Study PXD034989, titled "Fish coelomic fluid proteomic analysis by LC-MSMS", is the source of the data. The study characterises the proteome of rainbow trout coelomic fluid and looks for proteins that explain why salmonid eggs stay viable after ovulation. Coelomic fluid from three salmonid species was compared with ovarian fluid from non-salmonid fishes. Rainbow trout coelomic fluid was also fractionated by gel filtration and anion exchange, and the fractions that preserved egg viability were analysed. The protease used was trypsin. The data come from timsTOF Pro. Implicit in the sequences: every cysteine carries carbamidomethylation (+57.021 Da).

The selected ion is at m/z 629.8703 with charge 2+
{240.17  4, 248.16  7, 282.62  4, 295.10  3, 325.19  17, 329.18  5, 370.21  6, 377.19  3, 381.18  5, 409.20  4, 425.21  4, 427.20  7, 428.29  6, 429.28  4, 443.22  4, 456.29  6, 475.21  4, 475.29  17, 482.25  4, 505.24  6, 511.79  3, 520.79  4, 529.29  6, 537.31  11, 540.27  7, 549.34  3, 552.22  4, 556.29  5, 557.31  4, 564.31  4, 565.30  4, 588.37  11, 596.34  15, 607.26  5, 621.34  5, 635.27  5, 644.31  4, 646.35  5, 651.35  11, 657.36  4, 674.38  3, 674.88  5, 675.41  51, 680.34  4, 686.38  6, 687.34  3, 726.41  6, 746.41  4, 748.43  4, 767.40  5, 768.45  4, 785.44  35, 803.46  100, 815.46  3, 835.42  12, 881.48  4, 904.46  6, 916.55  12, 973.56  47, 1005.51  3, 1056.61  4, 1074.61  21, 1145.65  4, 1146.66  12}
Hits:
- LATGIQSINITK (99%)
PTMs: none | Molecular formula: C55H99N15O18 | Precursor error: -2.5 ppm | Matched intensity: 59% | Backbone bonds with an ion: 9 of 11 | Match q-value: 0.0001 | Measured neutral mass: 1257.726 Da | Residues the ladder does not order: N9-I10, T11-K12
Peak labels: y2 (248.16) | y4 (475.29) | y5 (588.37) | y6 (675.41) | y7 (803.46) | y8 (916.55) | y9 (973.56) | y10 (1074.61) | y11 (1145.65) | b5 (456.29) | y7-H2O (785.44) | y10-H2O (1056.61) | y10-NH3 2+ (529.29) | b4-H2O (325.19) | b9-NH3 (881.48) | a5 (428.29) | int QSIN (443.22)